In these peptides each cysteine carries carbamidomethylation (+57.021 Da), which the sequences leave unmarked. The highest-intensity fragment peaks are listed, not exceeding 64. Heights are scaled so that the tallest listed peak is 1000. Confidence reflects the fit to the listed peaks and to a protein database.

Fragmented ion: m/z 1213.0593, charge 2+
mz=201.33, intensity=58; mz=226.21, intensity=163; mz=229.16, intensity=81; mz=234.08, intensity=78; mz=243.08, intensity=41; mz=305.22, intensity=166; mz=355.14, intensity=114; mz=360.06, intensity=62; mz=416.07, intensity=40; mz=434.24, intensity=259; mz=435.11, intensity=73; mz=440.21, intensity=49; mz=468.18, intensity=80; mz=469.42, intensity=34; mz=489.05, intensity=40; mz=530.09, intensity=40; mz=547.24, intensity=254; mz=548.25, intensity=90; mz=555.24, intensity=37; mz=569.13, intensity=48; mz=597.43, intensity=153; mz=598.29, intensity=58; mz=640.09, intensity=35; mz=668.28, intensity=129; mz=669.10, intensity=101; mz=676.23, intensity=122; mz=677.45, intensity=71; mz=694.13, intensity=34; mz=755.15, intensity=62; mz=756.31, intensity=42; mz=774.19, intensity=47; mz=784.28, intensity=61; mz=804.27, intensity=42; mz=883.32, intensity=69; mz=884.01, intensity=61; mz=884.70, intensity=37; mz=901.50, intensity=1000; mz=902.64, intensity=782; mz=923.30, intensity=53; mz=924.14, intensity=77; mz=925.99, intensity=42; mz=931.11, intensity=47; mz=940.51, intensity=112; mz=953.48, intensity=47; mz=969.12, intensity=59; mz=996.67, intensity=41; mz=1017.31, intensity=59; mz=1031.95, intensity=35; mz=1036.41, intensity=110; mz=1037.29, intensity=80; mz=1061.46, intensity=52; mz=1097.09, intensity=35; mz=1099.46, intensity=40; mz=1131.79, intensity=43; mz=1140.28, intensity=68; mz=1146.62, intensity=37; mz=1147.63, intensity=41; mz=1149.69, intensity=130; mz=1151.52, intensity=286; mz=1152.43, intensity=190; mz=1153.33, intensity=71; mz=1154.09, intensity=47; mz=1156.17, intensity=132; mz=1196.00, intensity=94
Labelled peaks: 901.50 (y8+); 1151.52 (b9+); 434.24 (y4+); 547.24 (y5+); 1152.43 (b9+ 13C); 305.22 (y3+); 676.23 (y6+); 1036.41 (b8+); 548.25 (y5+ 13C); 229.16 (b2+); 1037.29 (b8+ 13C); 234.08 (y2+); 435.11 (y4+ 13C); 360.06 (b3+); 969.12 (y16++); 923.30 (b7+); 489.05 (b4+)
Assignment: DIMEYRDLDEEDPKEIEASK
Estimated confidence: confident
Modifications: none
Molecular formula: C102H161N25O41S
Calculated monoisotopic mass: 2424.1003 Da
Intensity explained: 45%
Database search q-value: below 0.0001
From protein: Succinate--CoA ligase [ADP-forming] subunit beta (sucC, P80886)
Position in protein: 228-247
Neutral mass: 2424.104 Da
Order not shown by the fragments: D1-I2, Y5-D7, E10-D12, P13-K14, S19-K20

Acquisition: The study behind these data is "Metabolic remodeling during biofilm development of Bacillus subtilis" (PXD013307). Sample from Bacillus subtilis subsp. subtilis NCIB 3610 = ATCC 6051 = DSM 10. Sample conditions: strain: NCIB 3610; material: pellicle biofilm cells; time: 28 h. Digestion of the proteins employed trypsin. The method of fragmentation was HCD. Expect fragment mass errors of up to 0.5 m/z.